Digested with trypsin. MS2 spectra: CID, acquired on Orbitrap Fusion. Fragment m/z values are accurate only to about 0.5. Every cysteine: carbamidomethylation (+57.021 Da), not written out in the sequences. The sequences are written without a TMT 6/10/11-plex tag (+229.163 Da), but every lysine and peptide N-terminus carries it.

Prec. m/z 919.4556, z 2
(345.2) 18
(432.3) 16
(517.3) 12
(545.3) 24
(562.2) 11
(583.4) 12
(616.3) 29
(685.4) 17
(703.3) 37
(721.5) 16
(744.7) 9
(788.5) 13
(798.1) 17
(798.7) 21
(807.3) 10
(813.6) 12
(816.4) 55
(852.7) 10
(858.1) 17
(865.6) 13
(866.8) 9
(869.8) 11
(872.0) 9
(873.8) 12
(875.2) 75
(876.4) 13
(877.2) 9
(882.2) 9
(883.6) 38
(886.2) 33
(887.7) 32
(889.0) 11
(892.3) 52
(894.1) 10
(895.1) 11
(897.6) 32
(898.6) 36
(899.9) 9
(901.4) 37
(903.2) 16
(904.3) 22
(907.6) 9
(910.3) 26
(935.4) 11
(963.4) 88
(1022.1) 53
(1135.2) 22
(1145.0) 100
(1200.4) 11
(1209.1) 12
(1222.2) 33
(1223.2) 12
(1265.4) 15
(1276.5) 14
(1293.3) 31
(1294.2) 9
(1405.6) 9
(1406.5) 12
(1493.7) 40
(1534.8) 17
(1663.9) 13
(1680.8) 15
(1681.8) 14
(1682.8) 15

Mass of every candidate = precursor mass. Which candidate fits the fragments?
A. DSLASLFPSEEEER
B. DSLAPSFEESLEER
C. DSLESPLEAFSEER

A, peptide DSLASLFPSEEEER.

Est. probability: 99%
Identified fragments:
| m/z | ion |
|---|---|
| 963.4 | b7 |
| 875.2 | y7 |
| 816.4 | b6 |
| 1022.1 | y8 |
| 1493.7 | y13 |
| 703.3 | b5 |
| 1222.2 | y10 |
| 1293.3 | y11 |
| 616.3 | b4 |
| 910.3 | prec-H2O²⁺ |
| 545.3 | b3 |
| 1135.2 | y9 |
| 345.2 | b1 |
| 1534.8 | b12 |
| 685.4 | b5-H2O |
| 432.3 | b2 |
| 1276.5 | b10 or y11-NH3 |
| 1663.9 | b13 |
| 788.5 | a6 |
| 1406.5 | y12 |
| 517.3 | a3 |
| 1223.2 | y10 M+1 |
| 562.2 | y4 |
| 1294.2 | y11 M+1 |
| 1405.6 | b11 |